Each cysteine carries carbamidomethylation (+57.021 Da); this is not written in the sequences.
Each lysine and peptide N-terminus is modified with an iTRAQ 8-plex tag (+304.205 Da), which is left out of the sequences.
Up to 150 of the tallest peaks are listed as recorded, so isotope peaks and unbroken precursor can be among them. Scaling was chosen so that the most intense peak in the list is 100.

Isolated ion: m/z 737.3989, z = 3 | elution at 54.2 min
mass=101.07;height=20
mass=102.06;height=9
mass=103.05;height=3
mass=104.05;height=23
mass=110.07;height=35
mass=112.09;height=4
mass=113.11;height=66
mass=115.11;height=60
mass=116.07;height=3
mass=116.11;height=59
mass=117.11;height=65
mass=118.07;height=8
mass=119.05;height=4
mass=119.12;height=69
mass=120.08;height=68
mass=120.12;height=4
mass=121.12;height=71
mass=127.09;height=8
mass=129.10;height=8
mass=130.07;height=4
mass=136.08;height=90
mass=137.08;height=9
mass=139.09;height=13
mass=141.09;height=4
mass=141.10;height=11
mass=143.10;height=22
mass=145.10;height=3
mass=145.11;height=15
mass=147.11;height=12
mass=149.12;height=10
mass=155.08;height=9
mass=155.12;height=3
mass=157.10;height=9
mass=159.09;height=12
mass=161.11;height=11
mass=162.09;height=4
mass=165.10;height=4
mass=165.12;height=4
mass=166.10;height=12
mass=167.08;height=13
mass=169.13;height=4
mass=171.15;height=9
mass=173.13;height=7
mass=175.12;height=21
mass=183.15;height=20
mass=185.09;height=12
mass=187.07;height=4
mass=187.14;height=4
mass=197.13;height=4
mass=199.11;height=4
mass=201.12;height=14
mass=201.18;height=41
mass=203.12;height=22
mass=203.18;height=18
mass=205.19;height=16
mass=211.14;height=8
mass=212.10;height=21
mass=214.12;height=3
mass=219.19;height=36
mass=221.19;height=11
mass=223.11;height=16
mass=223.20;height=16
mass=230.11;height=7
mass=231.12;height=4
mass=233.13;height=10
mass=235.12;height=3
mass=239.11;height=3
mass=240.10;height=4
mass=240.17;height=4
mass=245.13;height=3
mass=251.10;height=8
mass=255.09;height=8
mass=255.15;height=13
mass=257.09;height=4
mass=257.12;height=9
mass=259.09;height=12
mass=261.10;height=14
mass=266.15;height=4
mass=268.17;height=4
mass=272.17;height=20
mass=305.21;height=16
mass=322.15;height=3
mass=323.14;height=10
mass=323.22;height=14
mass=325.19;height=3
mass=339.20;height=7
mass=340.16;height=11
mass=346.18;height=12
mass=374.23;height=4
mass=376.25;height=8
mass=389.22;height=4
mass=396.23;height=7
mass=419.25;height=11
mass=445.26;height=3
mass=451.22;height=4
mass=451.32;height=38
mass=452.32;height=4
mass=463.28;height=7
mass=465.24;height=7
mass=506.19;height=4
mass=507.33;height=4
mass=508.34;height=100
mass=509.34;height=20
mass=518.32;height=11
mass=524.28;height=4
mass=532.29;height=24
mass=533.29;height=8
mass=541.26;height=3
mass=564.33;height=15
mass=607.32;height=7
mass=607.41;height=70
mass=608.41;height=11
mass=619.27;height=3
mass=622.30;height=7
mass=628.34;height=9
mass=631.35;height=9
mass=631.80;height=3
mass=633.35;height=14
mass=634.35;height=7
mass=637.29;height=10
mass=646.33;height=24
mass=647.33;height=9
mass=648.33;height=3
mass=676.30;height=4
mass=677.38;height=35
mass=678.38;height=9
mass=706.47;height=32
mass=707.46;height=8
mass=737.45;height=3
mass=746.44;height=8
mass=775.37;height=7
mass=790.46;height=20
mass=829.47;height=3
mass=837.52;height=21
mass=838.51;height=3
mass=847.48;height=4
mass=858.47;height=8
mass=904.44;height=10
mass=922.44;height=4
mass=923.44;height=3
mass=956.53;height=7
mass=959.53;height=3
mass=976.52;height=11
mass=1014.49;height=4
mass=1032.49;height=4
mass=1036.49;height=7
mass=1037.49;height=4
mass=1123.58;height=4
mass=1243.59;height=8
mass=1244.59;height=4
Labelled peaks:
175.12: y(1)
272.17: y(2)
532.29: y(4)
631.35: y(5)
858.47: y(7)
959.53: y(8)
419.25: b(1)
518.32: b(2)
633.35: b(3)
746.44: b(4)
847.48: b(5)
976.52: b(6)
1123.58: b(7)
255.15: y(2)-17
829.47: b(5)-18
101.07: imm(Q)
102.06: imm(E)
112.09: imm(R-17)
136.08: imm(Y)
113.11: tag reporter
115.11: tag reporter
116.11: tag reporter
117.11: tag reporter
119.12: tag reporter
120.12: tag reporter
121.12: tag reporter
137.08: imm(Y) M+1
533.29: y(4) M+1
634.35: b(3) M+1
Top hit: NVDLTEFQTNLVPYPR
Conf.: highly likely
PTMs: only the fixed ones; Monoisotopic mass: 2209.1686 Da; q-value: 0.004; Cleavage: one end was not made by the enzyme; Residues the ladder does not order: N10-L11, P13-Y14

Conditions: enzyme=trypsin. Instrument = Q Exactive.